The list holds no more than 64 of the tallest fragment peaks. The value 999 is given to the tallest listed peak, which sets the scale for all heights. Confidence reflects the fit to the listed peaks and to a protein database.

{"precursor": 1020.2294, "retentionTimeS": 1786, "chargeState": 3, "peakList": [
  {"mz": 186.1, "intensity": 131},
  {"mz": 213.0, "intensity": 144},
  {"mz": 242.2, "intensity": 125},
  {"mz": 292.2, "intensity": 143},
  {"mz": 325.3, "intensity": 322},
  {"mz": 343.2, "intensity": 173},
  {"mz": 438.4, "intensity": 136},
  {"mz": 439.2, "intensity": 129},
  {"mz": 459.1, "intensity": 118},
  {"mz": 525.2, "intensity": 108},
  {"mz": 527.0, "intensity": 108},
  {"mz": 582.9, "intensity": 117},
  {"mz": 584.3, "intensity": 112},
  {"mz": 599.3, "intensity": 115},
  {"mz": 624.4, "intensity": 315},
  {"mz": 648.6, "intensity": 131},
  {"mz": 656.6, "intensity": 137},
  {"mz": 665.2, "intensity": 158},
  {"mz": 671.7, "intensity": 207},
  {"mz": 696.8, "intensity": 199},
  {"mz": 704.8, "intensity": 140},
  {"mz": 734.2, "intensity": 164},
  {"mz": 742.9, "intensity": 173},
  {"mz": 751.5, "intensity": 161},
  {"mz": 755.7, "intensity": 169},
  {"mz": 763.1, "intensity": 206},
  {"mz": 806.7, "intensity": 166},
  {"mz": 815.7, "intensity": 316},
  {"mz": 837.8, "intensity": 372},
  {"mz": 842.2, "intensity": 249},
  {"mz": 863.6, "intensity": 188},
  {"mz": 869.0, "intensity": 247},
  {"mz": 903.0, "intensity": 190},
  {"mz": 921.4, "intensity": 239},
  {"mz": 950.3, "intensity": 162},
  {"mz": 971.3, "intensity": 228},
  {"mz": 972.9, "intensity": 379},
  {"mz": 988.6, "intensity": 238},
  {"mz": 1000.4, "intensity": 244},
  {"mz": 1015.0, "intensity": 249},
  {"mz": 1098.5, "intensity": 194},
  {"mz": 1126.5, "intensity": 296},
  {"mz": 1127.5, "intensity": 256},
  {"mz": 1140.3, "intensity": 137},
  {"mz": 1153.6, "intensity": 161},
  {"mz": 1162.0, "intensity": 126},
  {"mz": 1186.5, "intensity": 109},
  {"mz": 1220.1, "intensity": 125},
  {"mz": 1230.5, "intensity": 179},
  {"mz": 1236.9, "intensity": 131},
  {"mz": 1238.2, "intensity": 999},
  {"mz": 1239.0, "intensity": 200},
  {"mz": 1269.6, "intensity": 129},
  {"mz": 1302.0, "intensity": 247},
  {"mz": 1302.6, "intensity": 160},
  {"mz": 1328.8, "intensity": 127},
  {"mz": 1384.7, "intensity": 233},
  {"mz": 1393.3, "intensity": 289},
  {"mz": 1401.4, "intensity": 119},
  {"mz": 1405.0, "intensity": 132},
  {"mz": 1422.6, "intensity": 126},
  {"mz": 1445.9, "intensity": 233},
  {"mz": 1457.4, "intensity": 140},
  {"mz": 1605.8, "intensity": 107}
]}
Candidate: AVATIKPAHVLQEKEEQHQIAIVSYQK
Confidence in the match: almost certain
Competing matches: none found
Modified residues: none; Intensity explained: 26%; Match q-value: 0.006; From protein: Eukaryotic translation initiation factor 3 subunit A (eif3a.L, A0A1L8FIA3); Protein positions: 533-559; Order taken from the database: A1-A3, I5-K6, P7-V10, L11-Q17, H18-Q19, V23-S24, Y25-K27
Assignments: b3 = 242.2 | b4-18 = 325.3 | b4 = 343.2 | y3 = 438.4 | y4 or y13^3 = 525.2 | b6 = 584.3 | y5 = 624.4 | y8 = 921.4 | b10 = 988.6 | b20^2 = 1126.5 | b21^2 = 1162.0 | y10 = 1186.5 | y21^2 = 1238.2

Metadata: The sample originates from Xenopus laevis. Protease used: trypsin. Instrument: Orbitrap Fusion (fragmentation by HCD). The fragment scans are low resolution (about ±0.5 m/z).